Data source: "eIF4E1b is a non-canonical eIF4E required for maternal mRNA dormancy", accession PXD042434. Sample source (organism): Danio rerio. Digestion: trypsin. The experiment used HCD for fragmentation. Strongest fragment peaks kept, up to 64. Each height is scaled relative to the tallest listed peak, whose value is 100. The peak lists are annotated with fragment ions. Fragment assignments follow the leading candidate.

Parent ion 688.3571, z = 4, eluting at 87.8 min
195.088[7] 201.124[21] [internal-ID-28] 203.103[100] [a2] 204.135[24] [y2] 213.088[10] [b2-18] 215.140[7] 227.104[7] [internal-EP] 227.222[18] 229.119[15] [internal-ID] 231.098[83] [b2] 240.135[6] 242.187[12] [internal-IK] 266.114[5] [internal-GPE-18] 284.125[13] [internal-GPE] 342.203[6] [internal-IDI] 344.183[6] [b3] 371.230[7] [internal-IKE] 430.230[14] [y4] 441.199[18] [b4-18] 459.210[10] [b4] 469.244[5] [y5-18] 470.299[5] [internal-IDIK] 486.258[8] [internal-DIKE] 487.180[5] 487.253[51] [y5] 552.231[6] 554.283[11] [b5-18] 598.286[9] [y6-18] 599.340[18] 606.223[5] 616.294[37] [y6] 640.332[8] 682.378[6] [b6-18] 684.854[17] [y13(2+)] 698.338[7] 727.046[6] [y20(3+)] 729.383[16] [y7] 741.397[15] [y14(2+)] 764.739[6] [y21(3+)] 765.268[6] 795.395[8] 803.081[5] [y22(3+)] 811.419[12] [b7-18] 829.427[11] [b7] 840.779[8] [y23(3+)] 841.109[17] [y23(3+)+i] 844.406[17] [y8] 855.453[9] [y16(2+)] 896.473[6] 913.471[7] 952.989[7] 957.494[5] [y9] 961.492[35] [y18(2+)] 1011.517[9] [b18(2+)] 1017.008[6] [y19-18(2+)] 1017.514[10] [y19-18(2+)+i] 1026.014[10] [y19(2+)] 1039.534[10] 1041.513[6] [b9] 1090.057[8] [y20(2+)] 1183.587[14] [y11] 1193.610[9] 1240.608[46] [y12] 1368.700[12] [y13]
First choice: TEIDIKEPDLDIKGPELDIEGPEGK
Reliability: 99%
Modified residues: none
Precursor error: +3.0 ppm
Matched intensity: 85%
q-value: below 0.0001
From protein: AHNAK nucleoprotein (ahnak, F1QZ50)
Residues: 3492-3516
Neutral mass: 2749.399 Da
Order not shown by the fragments: T1-E2, P8-D9, L10-D11, P15-E16, P22-E23, G24-K25